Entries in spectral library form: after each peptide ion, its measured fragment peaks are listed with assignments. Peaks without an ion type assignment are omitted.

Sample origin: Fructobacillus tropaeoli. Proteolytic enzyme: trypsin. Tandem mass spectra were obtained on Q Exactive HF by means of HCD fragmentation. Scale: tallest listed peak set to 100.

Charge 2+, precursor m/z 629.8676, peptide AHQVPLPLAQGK
70.07 32 P immonium
72.08 13 V immonium
84.04 10 Q-NH3 immonium
84.08 17 K-NH3 immonium
86.10 22 L/I immonium
101.07 14 Q immonium
110.07 13 H immonium
129.10 14 y1-H2O
130.09 5 y1-NH3
147.11 8 y1
157.13 4 int LA-CO
181.11 13 a2
183.15 7 int PL-CO
185.13 3 int LA
186.12 3 y2-H2O
200.10 4 int AQ
200.14 8 int QV-CO
204.13 9 y2
209.10 100 b2
211.14 10 int PL
228.13 12 int QV
266.12 5 int HQ
282.18 7 int PLA
314.18 6 y3-H2O
315.17 7 y3-NH3
319.15 8 b3-H2O
320.13 4 b3-NH3
332.19 9 y3
337.16 81 b3
365.19 4 int HQV
403.23 14 y4
408.24 4 a4
410.24 11 int PLAQ
436.23 27 b4
492.32 4 int PLPLA
613.37 36 y6
646.36 3 b6
823.50 7 y8
Conf.: almost certain, 99%

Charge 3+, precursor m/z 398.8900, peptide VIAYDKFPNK
70.07 7 P immonium
72.08 77 V immonium
84.08 13 K-NH3 immonium
86.10 100 L/I immonium
120.08 57 F immonium
129.10 21 y1-H2O
130.09 6 y1-NH3
136.08 33 Y immonium
147.11 8 y1
157.13 7 int IA-CO
185.13 4 int IA
185.16 34 a2
207.11 24 int AY-CO
212.10 4 int PN
213.16 5 b2
235.11 3 int AY
244.13 6 y2-NH3
251.10 1 int YD-CO
261.16 3 y2
279.10 2 int YD
340.20 2 y3-H2O
341.18 4 y3-NH3
350.13 2 int AYD
358.21 21 y3
391.20 2 int DKF
488.25 1 y4-NH3
505.28 6 y4
554.26 2 int YDKF
633.37 3 y5
748.40 3 y6
Conf.: almost certain, 99%